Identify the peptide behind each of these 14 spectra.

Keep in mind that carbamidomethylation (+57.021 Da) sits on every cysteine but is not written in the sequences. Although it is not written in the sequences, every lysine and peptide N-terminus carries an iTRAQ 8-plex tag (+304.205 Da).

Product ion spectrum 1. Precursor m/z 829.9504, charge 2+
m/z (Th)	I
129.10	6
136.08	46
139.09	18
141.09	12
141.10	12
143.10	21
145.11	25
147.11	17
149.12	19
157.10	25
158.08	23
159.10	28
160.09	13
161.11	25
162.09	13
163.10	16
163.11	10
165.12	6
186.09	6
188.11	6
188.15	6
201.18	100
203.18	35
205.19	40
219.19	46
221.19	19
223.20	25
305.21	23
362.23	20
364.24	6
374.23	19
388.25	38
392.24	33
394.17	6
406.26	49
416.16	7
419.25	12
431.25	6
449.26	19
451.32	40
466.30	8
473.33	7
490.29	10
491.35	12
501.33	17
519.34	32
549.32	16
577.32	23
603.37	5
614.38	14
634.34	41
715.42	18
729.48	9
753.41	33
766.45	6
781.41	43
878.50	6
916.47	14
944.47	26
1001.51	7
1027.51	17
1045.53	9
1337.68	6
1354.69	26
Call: SGQGFYTYK (prob. 99%)
Modifications: only the fixed ones
Share of listed intensity explained: 33%
Taxon: Phaeodactylum tricornutum
Order not shown by the fragments: none
Fragment annotation: imm Y = 136.08, cleaved tag = 305.21, a1 = 364.24, b1 = 392.24, b2-H2O = 431.25, b2 = 449.26, y1 = 451.32, a3 = 549.32, b3 = 577.32, y2 = 614.38, b4 = 634.34, y3 = 715.42, a5 = 753.41, b5 = 781.41, a6 = 916.47, b6 = 944.47, b7-H2O = 1027.51, b7 = 1045.53

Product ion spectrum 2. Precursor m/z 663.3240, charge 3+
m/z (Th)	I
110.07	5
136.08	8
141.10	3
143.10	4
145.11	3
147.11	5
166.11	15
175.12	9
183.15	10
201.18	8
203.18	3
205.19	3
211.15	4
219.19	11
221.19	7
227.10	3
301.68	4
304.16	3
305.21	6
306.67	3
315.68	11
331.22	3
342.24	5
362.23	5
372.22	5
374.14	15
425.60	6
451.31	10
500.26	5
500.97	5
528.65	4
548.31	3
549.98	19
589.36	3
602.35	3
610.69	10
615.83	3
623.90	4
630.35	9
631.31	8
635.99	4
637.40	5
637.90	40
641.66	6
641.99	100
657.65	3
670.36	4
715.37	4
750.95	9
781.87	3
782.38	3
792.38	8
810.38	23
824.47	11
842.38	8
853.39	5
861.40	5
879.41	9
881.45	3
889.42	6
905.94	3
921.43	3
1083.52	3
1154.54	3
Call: GWDESFGAM(ox)AVGERR (prob. 90%)
Modifications: oxidation on M9
Share of listed intensity explained: 35%
Taxon: Phaeodactylum tricornutum
Order not shown by the fragments: D3-E4, F6-G7, M9-E13
Fragment annotation: y2^2 = 166.11, y1 = 175.12, cleaved tag = 305.21, y2 = 331.22, b1 = 362.23, y4-NH3 = 500.26, b2 = 548.31, precursor-CH4SO^3 = 641.99, precursor-NH3^3 = 657.65, y6-NH3 = 670.36, b4 = 792.38, b5-H2O = 861.40, b5 = 879.41, b7 = 1083.52, b8 = 1154.54

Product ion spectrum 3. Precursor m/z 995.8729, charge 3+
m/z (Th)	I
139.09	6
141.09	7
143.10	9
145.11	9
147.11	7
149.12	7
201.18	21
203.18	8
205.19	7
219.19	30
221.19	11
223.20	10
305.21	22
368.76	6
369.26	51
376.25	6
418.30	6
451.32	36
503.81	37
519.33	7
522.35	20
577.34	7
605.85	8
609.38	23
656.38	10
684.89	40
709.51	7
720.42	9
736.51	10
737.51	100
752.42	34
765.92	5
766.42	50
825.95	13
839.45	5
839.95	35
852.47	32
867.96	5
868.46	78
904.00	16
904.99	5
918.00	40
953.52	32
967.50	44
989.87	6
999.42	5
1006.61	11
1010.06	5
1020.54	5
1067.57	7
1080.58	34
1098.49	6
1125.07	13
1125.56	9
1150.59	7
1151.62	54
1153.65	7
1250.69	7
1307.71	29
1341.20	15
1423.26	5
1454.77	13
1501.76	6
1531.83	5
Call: KPGDFGTGYFGVALDDQSAK (prob. 99%)
Modifications: only the fixed ones
Share of listed intensity explained: 73%
Taxon: Phaeodactylum tricornutum
Order not shown by the fragments: P2-D4
Fragment annotation: cleaved tag = 305.21, b1^2 = 369.26, y1 = 451.32, b4^2 = 503.81, y2 = 522.35, b5^2 = 577.34, b6^2 = 605.85, y3 = 609.38, b7^2 = 656.38, b8^2 = 684.89, a1 = 709.51, y4-NH3 = 720.42, b1 = 737.51, b9^2 = 766.42, b10^2 = 839.95, y5 = 852.47, b11^2 = 868.46, b12^2 = 918.00, b13^2 = 953.52, y6 = 967.50, precursor-H2O^3 = 989.87, b4 = 1006.61, b14^2 = 1010.06, b15^2 = 1067.57, y7 = 1080.58, b16^2 = 1125.07, y8 = 1151.62, y9 = 1250.69, y10 = 1307.71, y11 = 1454.77, b9 = 1531.83

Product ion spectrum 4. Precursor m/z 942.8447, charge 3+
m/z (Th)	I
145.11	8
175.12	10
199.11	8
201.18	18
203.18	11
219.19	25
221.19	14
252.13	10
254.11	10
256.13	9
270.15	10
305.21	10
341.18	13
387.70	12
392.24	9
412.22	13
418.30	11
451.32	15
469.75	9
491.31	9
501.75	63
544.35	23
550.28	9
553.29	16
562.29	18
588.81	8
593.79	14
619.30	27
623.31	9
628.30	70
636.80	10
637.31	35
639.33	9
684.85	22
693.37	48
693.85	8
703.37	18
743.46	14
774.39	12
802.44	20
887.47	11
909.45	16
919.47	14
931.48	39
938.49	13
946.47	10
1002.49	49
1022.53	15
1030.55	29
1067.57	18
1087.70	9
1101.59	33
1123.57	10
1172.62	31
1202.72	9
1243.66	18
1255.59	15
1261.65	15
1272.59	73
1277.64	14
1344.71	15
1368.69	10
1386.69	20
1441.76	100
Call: SVSDPEFCDGLIDGFKK (prob. 90%)
Modifications: only the fixed ones
Share of listed intensity explained: 14%
Taxon: Phaeodactylum tricornutum
Order not shown by the fragments: S3-D4, P5-E6, F7-D9, G10-I12, G14-K16
Fragment annotation: cleaved tag = 305.21, b1 = 392.24, y1 = 451.32, b2 = 491.31, y4^2 = 544.35, b4 = 693.37, y8^2 = 743.46, b6 = 919.47, y13^2 = 1067.57, y4 = 1087.70, y5 = 1202.72

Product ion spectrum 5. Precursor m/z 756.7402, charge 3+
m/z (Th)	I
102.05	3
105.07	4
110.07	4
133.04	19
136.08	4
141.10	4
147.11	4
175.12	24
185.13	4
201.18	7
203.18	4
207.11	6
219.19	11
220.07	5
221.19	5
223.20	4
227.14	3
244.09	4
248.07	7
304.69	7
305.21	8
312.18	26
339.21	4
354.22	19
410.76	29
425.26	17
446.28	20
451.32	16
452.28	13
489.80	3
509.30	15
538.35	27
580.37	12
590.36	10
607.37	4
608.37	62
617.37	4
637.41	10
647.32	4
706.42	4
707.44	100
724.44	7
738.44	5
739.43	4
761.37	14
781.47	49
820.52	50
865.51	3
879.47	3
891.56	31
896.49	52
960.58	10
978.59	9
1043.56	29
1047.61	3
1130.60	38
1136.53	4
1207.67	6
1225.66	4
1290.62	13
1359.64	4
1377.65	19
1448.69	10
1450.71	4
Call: FGVVLASCSFDGSVLIHR (prob. 99%)
Modifications: only the fixed ones
Share of listed intensity explained: 75%
Taxon: Phaeodactylum tricornutum
Order not shown by the fragments: none
Fragment annotation: imm H = 110.07, imm C(cam) = 133.04, y1 = 175.12, int LA = 185.13, int SC-CO = 220.07, int SC = 248.07, y2 = 312.18, y3 = 425.26, b1 = 452.28, b2 = 509.30, y4 = 538.35, a3 = 580.37, b3-H2O = 590.36, b3 = 608.37, y5 = 637.41, y6-H2O = 706.42, b4 = 707.44, y6 = 724.44, y7 = 781.47, b5 = 820.52, y8-NH3 = 879.47, b6 = 891.56, y8 = 896.49, b7-H2O = 960.58, b7 = 978.59, y9 = 1043.56, y10 = 1130.60, b9 = 1225.66, y11 = 1290.62, y12-H2O = 1359.64, y12 = 1377.65, y13 = 1448.69

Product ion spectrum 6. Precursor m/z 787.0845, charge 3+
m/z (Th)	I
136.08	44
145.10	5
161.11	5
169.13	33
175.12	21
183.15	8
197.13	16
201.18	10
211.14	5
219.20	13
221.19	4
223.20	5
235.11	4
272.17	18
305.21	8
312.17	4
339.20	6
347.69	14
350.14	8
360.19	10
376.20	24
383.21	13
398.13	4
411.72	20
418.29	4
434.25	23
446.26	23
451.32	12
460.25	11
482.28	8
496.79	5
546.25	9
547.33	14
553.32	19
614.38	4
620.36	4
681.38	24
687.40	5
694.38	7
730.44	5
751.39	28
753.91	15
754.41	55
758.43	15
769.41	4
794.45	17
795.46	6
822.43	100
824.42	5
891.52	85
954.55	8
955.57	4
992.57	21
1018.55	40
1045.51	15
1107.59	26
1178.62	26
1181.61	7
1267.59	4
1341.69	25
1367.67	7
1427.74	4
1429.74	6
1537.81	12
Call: EIM(ox)GAPVYADTPLQAVAHR (prob. 99%)
Modifications: oxidation on M3
Share of listed intensity explained: 71%
Taxon: Phaeodactylum tricornutum
Order not shown by the fragments: P6-V7
Fragment annotation: imm Y = 136.08, int PV-CO = 169.13, y1 = 175.12, int PL-CO = 183.15, int PV = 197.13, int PL = 211.14, int YA = 235.11, cleaved tag = 305.21, y2 = 312.17, int PLQ = 339.20, int YAD = 350.14, int PVY = 360.19, y3 = 383.21, b1 = 434.25, y8^2 = 446.26, y4 = 482.28, y9^2 = 496.79, int PVYAD = 546.25, b2 = 547.33, y5 = 553.32, y6 = 681.38, b4-CH4SO = 687.40, b3 = 694.38, b4 = 751.39, y14^2 = 769.41, y7 = 794.45, b5 = 822.43, y8 = 891.52, b7-CH4SO = 954.55, y9 = 992.57, b7 = 1018.55, y10 = 1107.59, y11 = 1178.62, b8 = 1181.61, y12 = 1341.69, b10 = 1367.67, y14 = 1537.81

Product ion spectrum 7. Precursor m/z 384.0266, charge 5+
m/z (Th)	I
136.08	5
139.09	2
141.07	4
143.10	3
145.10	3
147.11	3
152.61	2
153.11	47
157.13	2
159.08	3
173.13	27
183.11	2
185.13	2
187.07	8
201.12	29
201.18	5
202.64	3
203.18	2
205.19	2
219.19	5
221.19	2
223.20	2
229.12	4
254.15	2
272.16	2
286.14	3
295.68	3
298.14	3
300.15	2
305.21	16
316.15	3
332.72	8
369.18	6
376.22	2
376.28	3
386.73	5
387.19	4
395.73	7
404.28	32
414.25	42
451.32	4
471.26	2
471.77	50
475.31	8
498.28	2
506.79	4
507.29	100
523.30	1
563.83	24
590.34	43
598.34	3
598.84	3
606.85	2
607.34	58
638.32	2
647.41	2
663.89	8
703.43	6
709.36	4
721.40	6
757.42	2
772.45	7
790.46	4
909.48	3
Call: VADISLADYGRK (prob. 99%)
Modifications: only the fixed ones
Share of listed intensity explained: 80%
Taxon: Phaeodactylum tricornutum
Order not shown by the fragments: G10-R11
Fragment annotation: imm Y = 136.08, int LA-CO = 157.13, int AD-CO = 159.08, int IS-CO = 173.13, int IS-H2O = 183.11, int LA = 185.13, int AD = 187.07, int IS = 201.12, int DI = 229.12, int SLA-H2O = 254.15, int SLA = 272.16, int DIS-H2O = 298.14, int ADI = 300.15, cleaved tag = 305.21, int DIS = 316.15, y3^2 = 332.72, y7^3 = 376.22, a1 = 376.28, b1 = 404.28, y4^2 = 414.25, y1 = 451.32, y5^2 = 471.77, b2 = 475.31, y6-H2O^2 = 498.28, y6^2 = 507.29, y7^2 = 563.83, b3 = 590.34, y8-H2O^2 = 598.34, y8-H2O^2 13C = 598.84, y8^2 = 607.34, y3-NH3 = 647.41, y9^2 = 663.89, b4 = 703.43, y10^2 = 721.40, b5-H2O = 772.45, b5 = 790.46

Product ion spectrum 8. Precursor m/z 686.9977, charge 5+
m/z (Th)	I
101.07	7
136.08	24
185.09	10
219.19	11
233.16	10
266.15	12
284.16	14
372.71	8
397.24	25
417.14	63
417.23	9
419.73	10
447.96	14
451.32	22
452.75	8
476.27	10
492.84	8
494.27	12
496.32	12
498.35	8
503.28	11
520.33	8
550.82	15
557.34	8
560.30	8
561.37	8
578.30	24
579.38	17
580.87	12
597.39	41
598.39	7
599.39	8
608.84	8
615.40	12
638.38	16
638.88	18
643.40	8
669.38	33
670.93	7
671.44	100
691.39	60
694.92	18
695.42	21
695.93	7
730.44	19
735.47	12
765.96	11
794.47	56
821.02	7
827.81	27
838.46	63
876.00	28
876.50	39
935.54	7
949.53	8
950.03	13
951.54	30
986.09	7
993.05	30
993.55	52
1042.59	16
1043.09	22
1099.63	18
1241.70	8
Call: GDTIFIPSVLVSFYGAALDEKTPLLR (prob. 99%)
Modifications: only the fixed ones
Share of listed intensity explained: 53%
Taxon: Phaeodactylum tricornutum
Order not shown by the fragments: G1-T3, P7-L10, E20-K21, P23-R26
Fragment annotation: imm Y = 136.08, int PSV-H2O = 266.15, int PSV = 284.16, int IPSV = 397.24, int PSVLV = 496.32, y4 = 498.35, b3-H2O = 560.30, b3 = 578.30, y7^2 = 580.87, y5 = 599.39, y8^2 = 638.38, y8^2 13C = 638.88, b4 = 691.39, y9^2 = 694.92, y9^2 13C = 695.42, y10^2 = 730.44, y11^2 = 765.96, y12^2 = 794.47, b5 = 838.46, y13^2 = 876.00, y13^2 13C = 876.50, y14^2 = 949.53, y14^2 13C = 950.03, b6 = 951.54, y15^2 = 993.05, y15^2 13C = 993.55, y16^2 = 1042.59, y16^2 13C = 1043.09

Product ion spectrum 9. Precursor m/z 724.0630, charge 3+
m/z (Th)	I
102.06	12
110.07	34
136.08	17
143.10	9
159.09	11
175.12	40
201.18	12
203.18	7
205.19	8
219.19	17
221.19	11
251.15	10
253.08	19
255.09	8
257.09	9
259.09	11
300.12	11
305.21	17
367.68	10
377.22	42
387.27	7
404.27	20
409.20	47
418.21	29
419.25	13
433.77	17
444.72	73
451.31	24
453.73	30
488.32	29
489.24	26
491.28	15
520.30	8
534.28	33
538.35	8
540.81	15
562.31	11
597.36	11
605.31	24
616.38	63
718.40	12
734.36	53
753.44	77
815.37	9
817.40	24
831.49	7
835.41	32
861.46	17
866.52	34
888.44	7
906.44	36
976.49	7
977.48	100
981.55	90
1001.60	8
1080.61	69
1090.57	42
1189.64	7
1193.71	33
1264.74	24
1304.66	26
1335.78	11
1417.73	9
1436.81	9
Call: NDAETAALVDLHQTLVR (prob. 99%)
Modifications: only the fixed ones
Share of listed intensity explained: 68%
Taxon: Phaeodactylum tricornutum
Order not shown by the fragments: L15-V16
Fragment annotation: imm E = 102.06, imm H = 110.07, y1 = 175.12, int LH = 251.15, y6^2 = 377.22, y3 = 387.27, b1 = 419.25, y7^2 = 433.77, y4 = 488.32, y8^2 = 491.28, b2 = 534.28, y9^2 = 540.81, y10^2 = 597.36, b3 = 605.31, y5 = 616.38, precursor-NH3^3 = 718.40, b4 = 734.36, y6 = 753.44, b5-H2O = 817.40, b5 = 835.41, y7 = 866.52, b6-H2O = 888.44, b6 = 906.44, b7 = 977.48, y8 = 981.55, y9 = 1080.61, b8 = 1090.57, b9 = 1189.64, y10 = 1193.71, y11 = 1264.74, b10 = 1304.66, y12 = 1335.78, b11 = 1417.73, y13 = 1436.81

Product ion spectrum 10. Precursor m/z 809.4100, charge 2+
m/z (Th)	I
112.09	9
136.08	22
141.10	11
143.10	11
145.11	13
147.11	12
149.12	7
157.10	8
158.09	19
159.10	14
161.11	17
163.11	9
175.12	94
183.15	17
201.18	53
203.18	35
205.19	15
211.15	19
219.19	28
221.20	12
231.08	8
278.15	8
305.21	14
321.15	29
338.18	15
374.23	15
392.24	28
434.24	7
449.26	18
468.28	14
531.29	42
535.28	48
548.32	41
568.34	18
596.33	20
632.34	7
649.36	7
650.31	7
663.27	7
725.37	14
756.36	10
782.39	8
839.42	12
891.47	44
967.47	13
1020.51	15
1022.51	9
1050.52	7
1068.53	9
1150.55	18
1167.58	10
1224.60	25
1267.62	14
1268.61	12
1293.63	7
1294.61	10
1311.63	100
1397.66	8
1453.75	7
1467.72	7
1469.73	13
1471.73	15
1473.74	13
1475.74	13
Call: YGACVIDASTTR (prob. 99%)
Modifications: only the fixed ones
Share of listed intensity explained: 24%
Taxon: Phaeodactylum tricornutum
Order not shown by the fragments: G2-A3, V5-I6, A8-T11
Fragment annotation: imm R-NH3 = 112.09, imm Y = 136.08, y1-NH3 = 158.09, y1 = 175.12, b1 = 468.28, y5 = 535.28, a3 = 568.34, b3 = 596.33, y6 = 650.31, b4 = 756.36, y9 = 1022.51, y11 = 1150.55

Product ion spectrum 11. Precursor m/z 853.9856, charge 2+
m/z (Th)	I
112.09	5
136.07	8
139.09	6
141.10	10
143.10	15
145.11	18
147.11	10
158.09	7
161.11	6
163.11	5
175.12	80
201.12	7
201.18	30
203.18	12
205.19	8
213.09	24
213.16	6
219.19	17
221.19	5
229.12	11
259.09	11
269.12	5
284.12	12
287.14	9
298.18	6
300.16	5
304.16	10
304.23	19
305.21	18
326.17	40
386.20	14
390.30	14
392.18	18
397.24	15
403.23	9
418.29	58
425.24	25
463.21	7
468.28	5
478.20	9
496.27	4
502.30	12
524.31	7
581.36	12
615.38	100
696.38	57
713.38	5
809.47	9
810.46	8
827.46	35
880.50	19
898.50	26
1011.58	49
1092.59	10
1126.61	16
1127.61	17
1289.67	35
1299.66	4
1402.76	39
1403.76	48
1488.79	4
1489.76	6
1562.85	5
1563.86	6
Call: LYDIAPDLVVER (prob. 99%)
Modifications: only the fixed ones
Share of listed intensity explained: 68%
Taxon: Phaeodactylum tricornutum
Order not shown by the fragments: P6-D7
Fragment annotation: imm R-NH3 = 112.09, imm Y = 136.07, y1-NH3 = 158.09, y1 = 175.12, int DI-CO = 201.12, int PD = 213.09, int LV = 213.16, int DI = 229.12, int APD = 284.12, y2-NH3 = 287.14, int DIA = 300.16, y2 = 304.16, int PDL = 326.17, y3-NH3 = 386.20, a1 = 390.30, int YDI = 392.18, y3 = 403.23, b1 = 418.29, int PDLV = 425.24, y4 = 502.30, int PDLVV = 524.31, b2 = 581.36, y5 = 615.38, b3 = 696.38, y6-NH3 = 713.38, b4 = 809.47, y7 = 827.46, b5 = 880.50, y8 = 898.50, y9 = 1011.58, b7 = 1092.59, y10 = 1126.61, y10 13C = 1127.61, y11 = 1289.67

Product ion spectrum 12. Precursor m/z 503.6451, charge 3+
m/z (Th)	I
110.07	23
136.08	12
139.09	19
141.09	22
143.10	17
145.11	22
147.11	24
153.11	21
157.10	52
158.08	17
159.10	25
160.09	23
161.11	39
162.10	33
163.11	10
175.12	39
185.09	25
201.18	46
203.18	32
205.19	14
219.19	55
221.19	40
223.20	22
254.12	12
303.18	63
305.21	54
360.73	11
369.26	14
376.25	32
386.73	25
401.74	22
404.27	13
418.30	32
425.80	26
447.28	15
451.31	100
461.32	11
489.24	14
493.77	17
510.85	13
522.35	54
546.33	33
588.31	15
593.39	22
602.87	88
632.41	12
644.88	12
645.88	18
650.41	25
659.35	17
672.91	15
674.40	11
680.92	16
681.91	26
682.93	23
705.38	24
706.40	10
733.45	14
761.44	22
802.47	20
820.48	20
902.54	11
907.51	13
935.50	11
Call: IKAVADGAR (prob. 90%)
Modifications: only the fixed ones
Share of listed intensity explained: 16%
Taxon: Phaeodactylum tricornutum
Order not shown by the fragments: A5-D6, G7-A8
Fragment annotation: y1 = 175.12, y3 = 303.18, b1 = 418.30, b2^2 = 425.80, b3^2 = 461.32, y5 = 489.24, b4^2 = 510.85, y8^2 = 546.33, y6 = 588.31, y7 = 659.35

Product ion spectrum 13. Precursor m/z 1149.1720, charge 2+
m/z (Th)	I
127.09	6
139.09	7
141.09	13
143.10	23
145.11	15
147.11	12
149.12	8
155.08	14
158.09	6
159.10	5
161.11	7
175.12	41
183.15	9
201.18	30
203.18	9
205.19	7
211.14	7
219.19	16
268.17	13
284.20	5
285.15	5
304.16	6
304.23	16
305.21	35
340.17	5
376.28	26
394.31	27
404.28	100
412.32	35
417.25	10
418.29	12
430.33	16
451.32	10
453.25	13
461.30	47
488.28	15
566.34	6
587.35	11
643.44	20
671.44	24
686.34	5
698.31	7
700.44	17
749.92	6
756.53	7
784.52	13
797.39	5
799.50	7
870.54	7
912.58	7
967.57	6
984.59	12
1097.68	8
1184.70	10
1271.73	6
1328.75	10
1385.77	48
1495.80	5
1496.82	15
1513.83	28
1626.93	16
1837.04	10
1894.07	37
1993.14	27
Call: VGPLLQGGSSLNAVLVALER (prob. 99%)
Modifications: only the fixed ones
Share of listed intensity explained: 66%
Taxon: Phaeodactylum tricornutum
Order not shown by the fragments: P3-L4
Fragment annotation: int GP-CO = 127.09, int GP = 155.08, y1-NH3 = 158.09, y1 = 175.12, int PL-CO = 183.15, int PL = 211.14, int GPL = 268.17, int AVL = 284.20, int NAV = 285.15, y2 = 304.16, cleaved tag = 305.21, a1 = 376.28, b1 = 404.28, y3 = 417.25, b2 = 461.30, y4 = 488.28, y5 = 587.35, a4 = 643.44, b4 = 671.44, y6 = 700.44, a5 = 756.53, b5 = 784.52, y7 = 799.50, y8 = 870.54, b6 = 912.58, y9-NH3 = 967.57, y9 = 984.59, y10 = 1097.68, y11 = 1184.70, y12 = 1271.73, y13 = 1328.75, y14 = 1385.77, y15-H2O = 1495.80, y15-NH3 = 1496.82, y15 = 1513.83, y16 = 1626.93, y18 = 1837.04, y19 = 1894.07

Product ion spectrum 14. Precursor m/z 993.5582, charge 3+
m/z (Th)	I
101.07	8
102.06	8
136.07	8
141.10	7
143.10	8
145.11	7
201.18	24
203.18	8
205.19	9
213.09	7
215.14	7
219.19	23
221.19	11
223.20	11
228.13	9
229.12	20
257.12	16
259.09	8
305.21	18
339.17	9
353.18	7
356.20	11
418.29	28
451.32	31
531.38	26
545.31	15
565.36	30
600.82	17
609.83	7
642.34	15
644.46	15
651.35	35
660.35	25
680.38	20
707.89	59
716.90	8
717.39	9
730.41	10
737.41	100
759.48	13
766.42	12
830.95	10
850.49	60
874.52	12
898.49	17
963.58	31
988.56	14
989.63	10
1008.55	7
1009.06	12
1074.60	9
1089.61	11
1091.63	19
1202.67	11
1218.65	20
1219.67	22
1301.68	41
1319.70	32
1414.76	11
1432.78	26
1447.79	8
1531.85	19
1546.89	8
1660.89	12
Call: IILDDNTETIVEVQQLLGDNK (prob. 99%)
Modifications: only the fixed ones
Share of listed intensity explained: 59%
Taxon: Phaeodactylum tricornutum
Order not shown by the fragments: V13-Q14
Fragment annotation: imm Q = 101.07, imm E = 102.06, int TI = 215.14, int VQ = 228.13, int LD = 229.12, int QQ = 257.12, b1 = 418.29, y1 = 451.32, b2 = 531.38, y2 = 565.36, b3 = 644.46, y3 = 680.38, y4 = 737.41, b4 = 759.48, y5 = 850.49, b5 = 874.52, y6 = 963.58, b6 = 988.56, y7-NH3 = 1074.60, b7 = 1089.61, y7 = 1091.63, y8-NH3 = 1202.67, b8 = 1218.65, b9-H2O = 1301.68, b9 = 1319.70, b10-H2O = 1414.76, b10 = 1432.78, y10 = 1447.79, b11 = 1531.85, y11 = 1546.89, b12 = 1660.89

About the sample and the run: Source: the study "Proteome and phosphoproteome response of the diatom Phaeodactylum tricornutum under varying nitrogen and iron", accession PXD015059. Organism(s): Phaeodactylum tricornutum. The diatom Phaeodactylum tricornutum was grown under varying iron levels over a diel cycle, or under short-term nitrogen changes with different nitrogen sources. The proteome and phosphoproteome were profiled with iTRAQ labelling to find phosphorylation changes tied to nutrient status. Digestion was done with trypsin. These spectra were measured on LTQ Orbitrap Velos.